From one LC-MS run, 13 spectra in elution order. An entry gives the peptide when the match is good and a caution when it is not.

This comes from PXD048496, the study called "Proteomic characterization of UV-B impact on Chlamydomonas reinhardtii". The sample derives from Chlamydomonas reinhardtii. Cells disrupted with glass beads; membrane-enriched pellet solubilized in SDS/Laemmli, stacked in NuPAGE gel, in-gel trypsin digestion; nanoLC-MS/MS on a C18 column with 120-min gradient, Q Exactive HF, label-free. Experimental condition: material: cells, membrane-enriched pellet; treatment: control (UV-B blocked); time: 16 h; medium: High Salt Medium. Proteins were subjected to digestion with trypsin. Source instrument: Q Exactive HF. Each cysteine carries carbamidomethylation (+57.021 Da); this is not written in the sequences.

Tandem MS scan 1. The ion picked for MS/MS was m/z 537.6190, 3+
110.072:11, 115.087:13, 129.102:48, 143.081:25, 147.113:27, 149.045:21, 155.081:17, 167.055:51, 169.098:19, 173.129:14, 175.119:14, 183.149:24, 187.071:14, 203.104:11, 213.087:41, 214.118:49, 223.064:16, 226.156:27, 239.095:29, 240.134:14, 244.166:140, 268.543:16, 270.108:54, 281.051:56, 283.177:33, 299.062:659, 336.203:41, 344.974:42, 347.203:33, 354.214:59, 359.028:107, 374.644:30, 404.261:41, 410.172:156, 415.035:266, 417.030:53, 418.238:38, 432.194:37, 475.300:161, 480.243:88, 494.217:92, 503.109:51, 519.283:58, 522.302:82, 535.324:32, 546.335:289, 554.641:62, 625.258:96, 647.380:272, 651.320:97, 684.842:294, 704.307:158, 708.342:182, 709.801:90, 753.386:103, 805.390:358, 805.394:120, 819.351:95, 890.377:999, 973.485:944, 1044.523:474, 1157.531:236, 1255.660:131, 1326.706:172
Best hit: AAAAPGKAPAPGGGAAGYR, probability 0.99
Precursor error: +1.7 ppm | Cleavages seen: 8 of 18 | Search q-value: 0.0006 | Protein match: Uncharacterized protein (CHLRE_16g696000v5, A0A2K3CS95) | Organism: Chlamydomonas reinhardtii | Observed mass: 1609.835 Da
Matched peaks:
y1: 175.119
y7: 651.320
y8: 708.342
y9: 805.394
y11: 973.485
y12: 1044.523
b2: 143.081
b3: 214.118
b17-H2O: 1255.660
a2: 115.087
internal AAP: 240.134
internal PGK: 283.177
internal APGK: 354.214
internal PGKAPA: 522.302

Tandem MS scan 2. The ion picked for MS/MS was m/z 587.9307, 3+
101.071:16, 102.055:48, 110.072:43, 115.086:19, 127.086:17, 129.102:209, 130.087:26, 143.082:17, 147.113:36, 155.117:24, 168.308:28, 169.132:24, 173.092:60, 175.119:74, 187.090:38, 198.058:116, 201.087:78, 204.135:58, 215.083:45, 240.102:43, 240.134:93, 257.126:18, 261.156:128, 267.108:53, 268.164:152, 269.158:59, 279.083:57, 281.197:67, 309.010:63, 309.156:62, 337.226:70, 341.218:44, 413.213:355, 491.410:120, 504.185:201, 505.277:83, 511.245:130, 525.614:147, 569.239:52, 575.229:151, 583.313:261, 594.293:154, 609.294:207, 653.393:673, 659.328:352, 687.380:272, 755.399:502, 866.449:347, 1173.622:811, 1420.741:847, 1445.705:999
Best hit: M(+15.99)MGPAASDTETAAVHEK, probability 0.60 or MM(+15.99)GPAASDTETAAVHEK, probability 0.25
These differ only in where the modification sits.
Observed mass: 1760.770 Da
Matched peaks, assuming the first:
y1: 147.113
y3: 413.213
y5: 583.313
y7: 755.399
b2: 279.083
b5: 504.185
b6: 575.229
y1-H2O: 129.102
y1-NH3: 130.087
y8-H2O: 866.449
b2-CH4SO: 215.083
internal PAA: 240.134
immonium E: 102.055
immonium H: 110.072

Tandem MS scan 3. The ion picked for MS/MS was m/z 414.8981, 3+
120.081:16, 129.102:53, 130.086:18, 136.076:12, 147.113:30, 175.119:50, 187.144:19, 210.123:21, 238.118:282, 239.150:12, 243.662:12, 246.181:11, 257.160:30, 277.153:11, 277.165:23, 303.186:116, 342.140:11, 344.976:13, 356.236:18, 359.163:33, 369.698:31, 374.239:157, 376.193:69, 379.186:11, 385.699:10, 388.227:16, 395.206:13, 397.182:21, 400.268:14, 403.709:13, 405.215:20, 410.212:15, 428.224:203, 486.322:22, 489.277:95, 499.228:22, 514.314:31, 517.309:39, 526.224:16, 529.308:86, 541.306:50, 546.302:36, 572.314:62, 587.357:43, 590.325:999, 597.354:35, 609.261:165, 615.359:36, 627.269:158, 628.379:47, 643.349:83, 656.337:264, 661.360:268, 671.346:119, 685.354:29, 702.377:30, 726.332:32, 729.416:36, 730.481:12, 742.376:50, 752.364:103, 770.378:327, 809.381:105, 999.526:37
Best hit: VRGDLDNVAGVK, probability 0.99
Precursor error: -0.3 ppm | Cleavages seen: 8 of 11 | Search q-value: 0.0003 | Protein match: Uncharacterized protein (CHLRE_09g405050v5, A0A2K3DCJ3) | Organism: Chlamydomonas reinhardtii | Observed mass: 1241.672 Da
Matched peaks:
y1: 147.113
y2: 246.181
y4: 374.239
y6: 587.357
y7: 702.377
y11^2: 572.314
b4: 428.224
b5: 541.306
b6: 656.337
b7: 770.378
y1-H2O: 129.102
y1-NH3: 130.086
y7-NH3: 685.354
b2-NH3: 239.150
b2-NH3^2: 120.081
b4-H2O: 410.212
b7-H2O: 752.364

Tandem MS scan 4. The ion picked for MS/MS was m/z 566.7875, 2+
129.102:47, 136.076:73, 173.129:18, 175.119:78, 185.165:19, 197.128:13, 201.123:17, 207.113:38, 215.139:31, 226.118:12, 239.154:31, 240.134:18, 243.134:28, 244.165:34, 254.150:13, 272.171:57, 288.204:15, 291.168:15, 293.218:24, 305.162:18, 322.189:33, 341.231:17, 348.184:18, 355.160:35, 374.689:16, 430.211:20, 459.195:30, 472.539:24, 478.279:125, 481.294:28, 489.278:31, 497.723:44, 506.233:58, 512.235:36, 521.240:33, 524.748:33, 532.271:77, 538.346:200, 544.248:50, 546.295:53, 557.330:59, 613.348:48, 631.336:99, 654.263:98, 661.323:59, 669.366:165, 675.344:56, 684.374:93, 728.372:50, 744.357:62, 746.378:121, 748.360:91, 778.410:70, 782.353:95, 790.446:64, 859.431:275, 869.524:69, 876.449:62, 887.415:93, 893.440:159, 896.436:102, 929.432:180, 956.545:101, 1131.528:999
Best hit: (-17.03)-QKDFVEVER, probability 0.90
Precursor error: +3.9 ppm | Cleavages seen: 5 of 8 | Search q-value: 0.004 | Protein match: Peptide-methionine (S)-S-oxide reductase (CHLRE_14g609400v5, A0A2K3CX65) | Organism: Chlamydomonas reinhardtii | Observed mass: 1131.560 Da
Matched peaks:
y1: 175.119
y4: 532.271
y5: 631.336
y6: 778.410
y7: 893.440
b2: 240.134
b3: 355.160

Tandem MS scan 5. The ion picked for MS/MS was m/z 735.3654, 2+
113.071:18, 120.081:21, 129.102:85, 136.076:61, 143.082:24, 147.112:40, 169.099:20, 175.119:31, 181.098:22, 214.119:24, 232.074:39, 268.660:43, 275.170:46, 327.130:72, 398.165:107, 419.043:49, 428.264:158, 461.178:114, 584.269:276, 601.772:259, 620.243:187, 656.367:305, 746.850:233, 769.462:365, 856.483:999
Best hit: TDPDNASLVEVGPR, probability 0.90
Precursor error: +0.3 ppm | Cleavages seen: 5 of 13 | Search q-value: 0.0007 | Protein match: Brix domain-containing protein (CHLRE_02g095400v5, A0A2K3E1Y3) | Organism: Chlamydomonas reinhardtii | Observed mass: 1468.716 Da
Matched peaks:
y1: 175.119
y4: 428.264
y6: 656.367
y7: 769.462
y8: 856.483
internal PDN: 327.130
internal PDNA: 398.165

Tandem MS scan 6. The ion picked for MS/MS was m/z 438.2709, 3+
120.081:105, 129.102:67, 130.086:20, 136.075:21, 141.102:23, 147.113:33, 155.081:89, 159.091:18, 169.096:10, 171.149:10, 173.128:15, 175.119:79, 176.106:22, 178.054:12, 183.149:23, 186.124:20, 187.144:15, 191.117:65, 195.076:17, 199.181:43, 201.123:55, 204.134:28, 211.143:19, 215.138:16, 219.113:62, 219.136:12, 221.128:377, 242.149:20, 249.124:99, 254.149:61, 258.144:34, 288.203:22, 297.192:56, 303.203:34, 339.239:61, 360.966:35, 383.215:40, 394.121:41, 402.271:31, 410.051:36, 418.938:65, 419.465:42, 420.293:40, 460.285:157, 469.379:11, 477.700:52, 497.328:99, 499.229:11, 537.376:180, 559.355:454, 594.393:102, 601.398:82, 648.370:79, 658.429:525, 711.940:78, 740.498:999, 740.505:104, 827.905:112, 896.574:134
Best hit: TFAPGVPLKVVGK, probability 0.99
Precursor error: -0.4 ppm | Cleavages seen: 8 of 12 | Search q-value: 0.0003 | Protein match: Aconitate hydratase, mitochondrial (CHLRE_01g042750v5, A0A2K3E7I5) | Organism: Chlamydomonas reinhardtii | Observed mass: 1311.791 Da
Matched peaks:
y1: 147.113
y2: 204.134
y3: 303.203
y4: 402.271
y7: 740.505
y8^2: 420.293
y10^2: 497.328
b2: 249.124
y1-H2O: 129.102
y1-NH3: 130.086
y2-H2O: 186.124
a2: 221.128
immonium F: 120.081

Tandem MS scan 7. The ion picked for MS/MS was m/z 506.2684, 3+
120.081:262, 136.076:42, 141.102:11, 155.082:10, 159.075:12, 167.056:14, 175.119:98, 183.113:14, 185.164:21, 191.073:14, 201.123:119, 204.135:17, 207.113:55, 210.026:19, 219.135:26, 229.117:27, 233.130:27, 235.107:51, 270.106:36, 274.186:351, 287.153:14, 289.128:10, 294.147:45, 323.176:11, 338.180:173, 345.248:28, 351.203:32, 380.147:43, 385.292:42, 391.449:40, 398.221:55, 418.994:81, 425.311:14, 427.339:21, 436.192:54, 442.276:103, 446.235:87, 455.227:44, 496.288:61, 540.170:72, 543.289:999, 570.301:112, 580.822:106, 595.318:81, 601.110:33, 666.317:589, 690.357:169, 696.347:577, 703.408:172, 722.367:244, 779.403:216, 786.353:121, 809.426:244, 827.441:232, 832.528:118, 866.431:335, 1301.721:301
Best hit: FIHGSATLFPGDVR, probability 0.90
Precursor error: -0.0 ppm | Cleavages seen: 6 of 13 | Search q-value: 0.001 | Protein match: SPX domain-containing protein (CHLRE_09g402775v5, A0A2K3DF66) | Organism: Chlamydomonas reinhardtii | Observed mass: 1515.783 Da
Matched peaks:
y1: 175.119
y2: 274.186
y4: 446.235
y5: 543.289
y6: 690.357
b3: 398.221
b8: 827.441
b7-H2O: 696.347
b8-H2O: 809.426
internal PG: 155.082
internal SA: 159.075
internal PGD: 270.106
immonium F: 120.081

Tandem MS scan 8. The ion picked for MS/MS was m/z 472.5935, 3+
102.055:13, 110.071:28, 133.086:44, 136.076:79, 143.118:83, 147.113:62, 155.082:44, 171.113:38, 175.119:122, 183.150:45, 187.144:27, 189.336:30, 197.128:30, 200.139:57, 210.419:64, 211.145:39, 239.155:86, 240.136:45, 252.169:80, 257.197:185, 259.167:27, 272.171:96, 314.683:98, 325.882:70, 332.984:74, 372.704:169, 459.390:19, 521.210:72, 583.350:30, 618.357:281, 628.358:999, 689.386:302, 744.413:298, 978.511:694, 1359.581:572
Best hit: AVPGLSAMADKLSR, probability 0.90
Precursor error: -1.1 ppm | Cleavages seen: 5 of 13 | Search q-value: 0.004 | Protein match: Uncharacterized protein (CHLRE_09g415550v5, A8J4Z4) | Organism: Chlamydomonas reinhardtii | Observed mass: 1414.759 Da
Matched peaks:
y1: 175.119
y4^2: 252.169
y5: 618.357
y9: 978.511
b2: 171.113
a2: 143.118

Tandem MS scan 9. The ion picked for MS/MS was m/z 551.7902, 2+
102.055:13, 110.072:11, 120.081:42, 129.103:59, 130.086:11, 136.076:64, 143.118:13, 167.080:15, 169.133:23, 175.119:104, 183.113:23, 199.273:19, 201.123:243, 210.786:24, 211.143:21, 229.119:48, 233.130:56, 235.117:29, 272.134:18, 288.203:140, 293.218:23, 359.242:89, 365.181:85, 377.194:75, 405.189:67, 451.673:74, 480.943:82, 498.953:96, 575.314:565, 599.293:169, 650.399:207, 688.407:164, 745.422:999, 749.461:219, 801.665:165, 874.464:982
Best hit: DLEGISEALR, probability 0.99
Precursor error: -0.7 ppm | Cleavages seen: 7 of 9 | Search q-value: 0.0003 | Protein match: peptidylprolyl isomerase (CHLRE_03g189800v5, A8IRU6) | Organism: Chlamydomonas reinhardtii | Observed mass: 1101.566 Da
Matched peaks:
y1: 175.119
y2: 288.203
y3: 359.242
y5: 575.314
y6: 688.407
y7: 745.422
y8: 874.464
b2: 229.119
a2: 201.123
immonium E: 102.055

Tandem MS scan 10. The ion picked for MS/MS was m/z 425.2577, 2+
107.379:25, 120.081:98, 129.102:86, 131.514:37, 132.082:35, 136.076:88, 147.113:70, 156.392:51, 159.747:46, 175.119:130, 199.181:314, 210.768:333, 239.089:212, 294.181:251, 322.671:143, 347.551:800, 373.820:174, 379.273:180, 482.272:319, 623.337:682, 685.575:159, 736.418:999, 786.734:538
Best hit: LLESLFK, probability 0.90
Precursor error: +0.1 ppm | Cleavages seen: 4 of 6 | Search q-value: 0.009 | Protein match: Ferrochelatase (CHLRE_07g339750v5, A0A2K3DKI3) | Organism: Chlamydomonas reinhardtii | Observed mass: 848.501 Da
Matched peaks:
y1: 147.113
y2: 294.181
y5: 623.337
y6: 736.418
y1-H2O: 129.102
a2: 199.181
immonium F: 120.081

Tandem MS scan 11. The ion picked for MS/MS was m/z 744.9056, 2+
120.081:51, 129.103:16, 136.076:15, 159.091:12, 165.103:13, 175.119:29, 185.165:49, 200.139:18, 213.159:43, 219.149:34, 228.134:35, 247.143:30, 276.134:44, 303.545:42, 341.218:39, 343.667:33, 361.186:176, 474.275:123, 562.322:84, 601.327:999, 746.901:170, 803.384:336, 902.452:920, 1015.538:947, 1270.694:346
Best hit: FVNLLVSDPEISR, probability 0.99
Precursor error: -1.2 ppm | Cleavages seen: 7 of 12 | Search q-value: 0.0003 | Protein match: methionine synthase (CHLRE_06g250902v5, A0A2K3DLZ7) | Organism: Chlamydomonas reinhardtii | Observed mass: 1487.797 Da
Matched peaks:
y1: 175.119
y5: 601.327
y7: 803.384
y8: 902.452
y9: 1015.538
b2: 247.143
b3: 361.186
b4: 474.275
a2: 219.149
internal LV-CO: 185.165
internal NL-CO: 200.139
internal LV: 213.159
internal NL: 228.134
internal NLL: 341.218
immonium F: 120.081

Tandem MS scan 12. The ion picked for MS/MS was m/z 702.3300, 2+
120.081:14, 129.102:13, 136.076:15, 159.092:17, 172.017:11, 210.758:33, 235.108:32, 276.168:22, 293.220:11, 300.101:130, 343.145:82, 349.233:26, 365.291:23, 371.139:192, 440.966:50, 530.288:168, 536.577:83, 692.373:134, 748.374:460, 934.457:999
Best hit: (-17.03)-QGMAVWGGPNFTR, probability 0.90
Precursor error: +0.2 ppm | Cleavages seen: 5 of 12 | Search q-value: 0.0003 | Protein match: Eukaryotic translation initiation factor 3 subunit B (CHLRE_03g190100v5, A8IRV6) | Organism: Chlamydomonas reinhardtii | Observed mass: 1402.645 Da
Matched peaks:
y2: 276.168
y7: 748.374
y8: 934.457
b3: 300.101
b4: 371.139
a4: 343.145
immonium F: 120.081
immonium W: 159.092

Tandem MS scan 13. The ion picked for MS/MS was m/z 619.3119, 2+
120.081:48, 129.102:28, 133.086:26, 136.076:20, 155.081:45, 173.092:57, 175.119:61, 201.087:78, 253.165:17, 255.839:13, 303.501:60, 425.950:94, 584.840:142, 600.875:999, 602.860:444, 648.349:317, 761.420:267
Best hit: AEEFLSSWLR, probability 0.90
Precursor error: -3.7 ppm | Cleavages seen: 4 of 9 | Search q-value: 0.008 | Protein match: NADP-dependent oxidoreductase domain-containing protein (CHLRE_17g730700v5, A0A2K3CQY2) | Organism: Chlamydomonas reinhardtii | Observed mass: 1236.609 Da
Matched peaks:
y1: 175.119
y5: 648.349
y6: 761.420
b2: 201.087
a2: 173.092
immonium F: 120.081